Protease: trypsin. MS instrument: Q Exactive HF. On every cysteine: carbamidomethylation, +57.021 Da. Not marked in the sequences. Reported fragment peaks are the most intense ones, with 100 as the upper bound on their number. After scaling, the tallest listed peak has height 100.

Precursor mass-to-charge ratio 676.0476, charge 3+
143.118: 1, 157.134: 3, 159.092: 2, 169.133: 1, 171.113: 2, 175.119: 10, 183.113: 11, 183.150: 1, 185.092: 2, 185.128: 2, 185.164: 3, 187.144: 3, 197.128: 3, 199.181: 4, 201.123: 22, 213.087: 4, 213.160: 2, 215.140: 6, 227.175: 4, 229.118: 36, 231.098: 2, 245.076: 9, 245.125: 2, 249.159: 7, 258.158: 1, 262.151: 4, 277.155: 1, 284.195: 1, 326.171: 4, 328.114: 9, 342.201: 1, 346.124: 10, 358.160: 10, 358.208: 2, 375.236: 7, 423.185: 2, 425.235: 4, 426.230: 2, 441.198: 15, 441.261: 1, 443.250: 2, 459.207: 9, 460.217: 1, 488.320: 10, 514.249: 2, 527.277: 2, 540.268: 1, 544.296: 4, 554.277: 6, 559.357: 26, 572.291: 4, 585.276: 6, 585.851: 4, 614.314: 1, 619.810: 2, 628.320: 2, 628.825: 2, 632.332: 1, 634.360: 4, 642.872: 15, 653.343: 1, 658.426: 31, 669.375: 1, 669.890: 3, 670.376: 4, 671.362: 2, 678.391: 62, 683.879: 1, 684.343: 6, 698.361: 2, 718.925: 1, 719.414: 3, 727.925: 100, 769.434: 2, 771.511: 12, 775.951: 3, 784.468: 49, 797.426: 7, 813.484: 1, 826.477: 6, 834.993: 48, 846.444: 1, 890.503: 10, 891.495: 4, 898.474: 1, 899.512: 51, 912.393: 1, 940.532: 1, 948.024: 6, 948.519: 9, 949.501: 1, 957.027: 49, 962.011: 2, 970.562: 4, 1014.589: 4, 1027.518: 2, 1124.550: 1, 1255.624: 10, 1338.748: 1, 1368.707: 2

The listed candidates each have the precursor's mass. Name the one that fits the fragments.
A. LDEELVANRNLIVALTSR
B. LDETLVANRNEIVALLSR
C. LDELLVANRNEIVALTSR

Pick B, LDETLVANRNEIVALLSR. Ion types: b and y; matched: 7 for A, 24 for B and 7 for C.

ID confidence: confident
Annotated peaks:
y1: 175.119
y2: 262.151
y3: 375.236
y4: 488.320
y5: 559.357
y6: 658.426
y7: 771.511
y9: 1014.589
y10++: 585.851
y11++: 642.872
y12++: 678.391
y13++: 727.925
y14++: 784.468
y15++: 834.993
y16++: 899.512
y17++: 957.027
b2: 229.118
b3: 358.160
b4: 459.207
b5: 572.291
b6: 671.362
b11: 1255.624
b11++: 628.320
b12: 1368.707
y2-NH3: 245.125
y3-NH3: 358.208
y11-NH3++: 634.360
y12-NH3: 1338.748
y13-H2O++: 718.925
y13-NH3++: 719.414
y14-NH3++: 775.951
y15-NH3++: 826.477
y16-H2O++: 890.503
y17-H2O++: 948.024
y17-NH3++: 948.519
b4-H2O: 441.198
b5-H2O: 554.277
b6-H2O: 653.343
b11-NH3++: 619.810
a2: 201.123
a5: 544.296
precursor-NH3+++: 670.376
internal VA-CO: 143.118
internal AL-CO: 157.134
internal VA: 171.113
internal AL: 185.128
internal LV-CO: 185.164
internal TL-CO: 187.144
internal TL-H2O: 197.128
internal LL-CO: 199.181
internal ET-H2O: 213.087
internal LV: 213.160
internal TL: 215.140
internal LL: 227.175
internal ET: 231.098
internal DE: 245.076
internal LVA: 284.195
internal DET-H2O: 328.114
internal EIV: 342.201
internal DET: 346.124
internal ETLV: 443.250
b11++ 13C: 628.825